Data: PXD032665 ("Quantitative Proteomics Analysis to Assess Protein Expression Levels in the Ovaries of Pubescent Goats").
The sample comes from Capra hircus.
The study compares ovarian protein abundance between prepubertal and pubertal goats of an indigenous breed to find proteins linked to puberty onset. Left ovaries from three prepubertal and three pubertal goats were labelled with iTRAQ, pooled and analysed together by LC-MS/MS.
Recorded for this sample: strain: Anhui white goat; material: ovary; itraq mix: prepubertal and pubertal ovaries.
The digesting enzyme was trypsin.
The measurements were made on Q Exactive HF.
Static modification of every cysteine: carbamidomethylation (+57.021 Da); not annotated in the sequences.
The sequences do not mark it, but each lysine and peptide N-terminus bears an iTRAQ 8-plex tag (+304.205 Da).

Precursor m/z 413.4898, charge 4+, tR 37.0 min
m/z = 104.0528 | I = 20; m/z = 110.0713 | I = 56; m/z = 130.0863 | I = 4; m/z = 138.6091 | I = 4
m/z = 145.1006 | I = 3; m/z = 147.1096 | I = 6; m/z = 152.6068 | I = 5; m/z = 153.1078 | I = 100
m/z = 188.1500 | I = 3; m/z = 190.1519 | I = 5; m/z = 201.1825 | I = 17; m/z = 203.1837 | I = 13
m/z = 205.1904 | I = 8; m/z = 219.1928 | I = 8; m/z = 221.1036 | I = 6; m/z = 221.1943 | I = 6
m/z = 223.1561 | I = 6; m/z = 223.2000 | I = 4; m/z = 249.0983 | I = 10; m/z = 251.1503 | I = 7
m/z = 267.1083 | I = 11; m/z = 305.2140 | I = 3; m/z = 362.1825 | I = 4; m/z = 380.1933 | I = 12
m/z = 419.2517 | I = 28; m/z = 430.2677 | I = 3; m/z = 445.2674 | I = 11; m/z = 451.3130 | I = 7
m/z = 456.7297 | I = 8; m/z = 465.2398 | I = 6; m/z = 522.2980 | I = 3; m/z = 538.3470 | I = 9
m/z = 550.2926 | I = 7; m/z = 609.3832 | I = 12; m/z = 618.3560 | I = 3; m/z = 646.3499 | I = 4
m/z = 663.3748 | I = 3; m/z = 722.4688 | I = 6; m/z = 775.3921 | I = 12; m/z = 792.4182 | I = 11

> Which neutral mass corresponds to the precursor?
The neutral mass is 1649.930 Da, from (m/z − 1.00728) × 4.

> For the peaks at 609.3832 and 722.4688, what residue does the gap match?
A gap of 113.0856 fits leucine or isoleucine (L/I), residue mass 113.0841.

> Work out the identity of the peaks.
451.31 (y1) | 538.35 (y2) | 609.38 (y3) | 722.47 (y4) | 430.27 (y5++) | 419.25 (b1) | 550.29 (b2) | 663.37 (b3) | 792.42 (b4) | 465.24 (b5++) | 646.35 (b3-NH3) | 775.39 (b4-NH3) | 456.73 (b5-NH3++) | 522.30 (a2) | 223.16 (int(HL-CO)) | 249.10 (int(EH-H2O)) | 251.15 (int(HL)) | 267.11 (int(EH)) | 362.18 (int(LEH-H2O)) | 380.19 (int(LEH)) | 104.05 (immonium M) | 110.07 (immonium H)

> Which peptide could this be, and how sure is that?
{"NMLEHLASK": "99%"}

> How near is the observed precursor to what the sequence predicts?
A theoretical m/z of 413.4919 puts the error at -5.0 ppm.